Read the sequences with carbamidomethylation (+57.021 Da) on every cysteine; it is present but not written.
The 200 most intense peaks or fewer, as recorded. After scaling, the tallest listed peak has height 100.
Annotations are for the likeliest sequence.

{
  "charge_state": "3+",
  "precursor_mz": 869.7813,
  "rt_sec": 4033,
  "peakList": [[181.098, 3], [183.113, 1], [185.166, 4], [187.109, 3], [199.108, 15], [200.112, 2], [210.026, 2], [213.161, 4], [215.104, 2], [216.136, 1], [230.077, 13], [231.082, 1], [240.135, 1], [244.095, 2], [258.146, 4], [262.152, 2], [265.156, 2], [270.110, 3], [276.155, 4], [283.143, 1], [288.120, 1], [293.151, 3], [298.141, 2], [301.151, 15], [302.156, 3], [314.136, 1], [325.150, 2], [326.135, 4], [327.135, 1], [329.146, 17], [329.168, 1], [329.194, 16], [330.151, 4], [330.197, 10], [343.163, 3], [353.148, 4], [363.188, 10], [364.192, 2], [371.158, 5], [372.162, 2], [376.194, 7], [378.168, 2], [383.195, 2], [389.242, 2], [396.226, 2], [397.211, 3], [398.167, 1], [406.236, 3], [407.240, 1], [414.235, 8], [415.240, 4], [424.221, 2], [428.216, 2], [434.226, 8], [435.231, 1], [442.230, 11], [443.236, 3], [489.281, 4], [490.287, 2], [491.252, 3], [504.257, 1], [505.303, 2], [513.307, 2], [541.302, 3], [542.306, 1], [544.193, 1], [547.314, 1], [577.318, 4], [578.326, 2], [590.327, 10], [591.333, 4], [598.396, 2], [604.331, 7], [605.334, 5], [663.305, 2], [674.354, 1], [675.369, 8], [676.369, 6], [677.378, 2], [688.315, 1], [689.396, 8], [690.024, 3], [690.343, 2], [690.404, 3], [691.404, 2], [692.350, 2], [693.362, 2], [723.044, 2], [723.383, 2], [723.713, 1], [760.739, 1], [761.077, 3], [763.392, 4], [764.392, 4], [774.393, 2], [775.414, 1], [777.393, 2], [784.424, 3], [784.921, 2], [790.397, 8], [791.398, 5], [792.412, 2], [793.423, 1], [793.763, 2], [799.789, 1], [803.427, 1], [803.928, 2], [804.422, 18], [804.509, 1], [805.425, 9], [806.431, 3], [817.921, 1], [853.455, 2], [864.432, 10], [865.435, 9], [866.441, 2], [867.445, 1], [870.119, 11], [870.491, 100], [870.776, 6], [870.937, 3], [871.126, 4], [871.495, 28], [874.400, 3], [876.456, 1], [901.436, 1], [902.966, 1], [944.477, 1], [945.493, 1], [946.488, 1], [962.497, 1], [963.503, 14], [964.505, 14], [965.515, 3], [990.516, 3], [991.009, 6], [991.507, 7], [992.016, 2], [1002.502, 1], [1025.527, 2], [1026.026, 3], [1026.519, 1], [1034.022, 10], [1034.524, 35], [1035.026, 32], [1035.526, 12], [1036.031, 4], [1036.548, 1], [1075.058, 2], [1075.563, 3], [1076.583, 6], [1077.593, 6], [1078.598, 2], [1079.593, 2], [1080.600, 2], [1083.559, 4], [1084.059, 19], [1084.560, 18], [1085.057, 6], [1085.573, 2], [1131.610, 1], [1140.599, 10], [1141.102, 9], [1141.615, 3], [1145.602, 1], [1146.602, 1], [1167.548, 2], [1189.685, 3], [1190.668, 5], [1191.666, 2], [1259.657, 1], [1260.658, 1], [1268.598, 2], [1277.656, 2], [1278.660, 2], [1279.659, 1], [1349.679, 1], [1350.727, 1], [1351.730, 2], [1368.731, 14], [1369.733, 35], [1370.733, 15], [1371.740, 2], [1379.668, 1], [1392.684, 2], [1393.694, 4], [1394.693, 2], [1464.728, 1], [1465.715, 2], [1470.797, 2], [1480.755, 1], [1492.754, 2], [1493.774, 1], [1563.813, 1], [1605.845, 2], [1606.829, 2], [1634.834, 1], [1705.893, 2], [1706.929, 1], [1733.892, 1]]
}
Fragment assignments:
262.152,y2+
376.194,y3+
489.281,y4+
590.327,y5+
689.396,y6+
804.422,y7+
1079.593,y9+
990.516,y18++
1034.022,y19++
1083.559,y20++
793.423,y22+++
230.077,b3+
329.146,b4+
442.230,b5+
541.302,b6+
424.221,b5-H2O+
301.151,a4+
414.235,a5+
513.307,a6+
244.095,DAG internal
270.110,ASE-H2O internal
288.120,ASE internal
231.082,b3+ M+1
302.156,a4+ M+1
330.151,b4+ M+1
415.240,a5+ M+1
443.236,b5+ M+1
490.287,y4+ M+1
542.306,b6+ M+1
591.333,y5+ M+1
690.404,y6+ M+1
691.404,y6+ M+2
793.763,y22+++ M+1
805.425,y7+ M+1
806.431,y7+ M+2
991.009,y18++ M+1
991.507,y18++ M+2
992.016,y18++ M+3
1080.600,y9+ M+1
Peptide matches: {"GGDVLVSEDAGLASEKFKDVTINSR": 0.99}
Molecular formula: C111H183N31O41
Error: +1.3 ppm
Intensity explained: 21%
Bond coverage: 12 of 24
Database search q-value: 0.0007
Precursor neutral mass: 2606.322 Da
Order not shown by the fragments: G1-D3, E8-K16, F17-K18, S24-R25

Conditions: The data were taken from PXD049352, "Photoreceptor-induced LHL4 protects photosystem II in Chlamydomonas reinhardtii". The sample comes from Chlamydomonas reinhardtii. Protease used: trypsin. Mass spectrometer used: Orbitrap Exploris 480.